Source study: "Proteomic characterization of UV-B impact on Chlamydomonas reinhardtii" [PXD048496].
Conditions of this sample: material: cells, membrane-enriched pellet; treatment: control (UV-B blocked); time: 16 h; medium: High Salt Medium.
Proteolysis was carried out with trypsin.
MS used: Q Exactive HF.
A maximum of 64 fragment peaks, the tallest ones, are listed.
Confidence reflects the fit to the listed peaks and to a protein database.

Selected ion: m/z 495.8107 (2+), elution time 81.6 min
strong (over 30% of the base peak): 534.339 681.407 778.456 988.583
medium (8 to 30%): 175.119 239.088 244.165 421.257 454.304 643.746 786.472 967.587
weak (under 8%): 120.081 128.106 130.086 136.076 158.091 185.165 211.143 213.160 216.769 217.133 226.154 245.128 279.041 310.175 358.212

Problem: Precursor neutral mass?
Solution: Subtract 1.00728 from the m/z and multiply the result by 2: 989.607 Da.

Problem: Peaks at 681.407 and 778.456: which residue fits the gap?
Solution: It works out to 97.049, which fits proline (P) (residue mass 97.053).

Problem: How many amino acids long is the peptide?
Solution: 8 amino acid residues.

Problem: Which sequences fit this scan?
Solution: {"VIPFLFVR": 0.99}

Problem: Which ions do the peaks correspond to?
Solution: imm F = 120.081; y1-NH3 = 158.091; y1 = 175.119; a2 = 185.165; int(IP) = 211.143; b2 = 213.160; int(PF-CO) = 217.133; int(PF) = 245.128; int(IPF) = 358.212; y3 = 421.257; y4 = 534.339; y5 = 681.407; y6 = 778.456

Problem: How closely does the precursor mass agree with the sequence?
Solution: The mass error is +0.6 ppm, as the calculated m/z is 495.8104.

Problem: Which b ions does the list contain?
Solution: b2.

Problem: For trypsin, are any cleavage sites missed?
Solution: No missed sites.

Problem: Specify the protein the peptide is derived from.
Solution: Sm domain-containing protein (CHLRE_16g662300v5, A8J8R7), residues 77 to 84.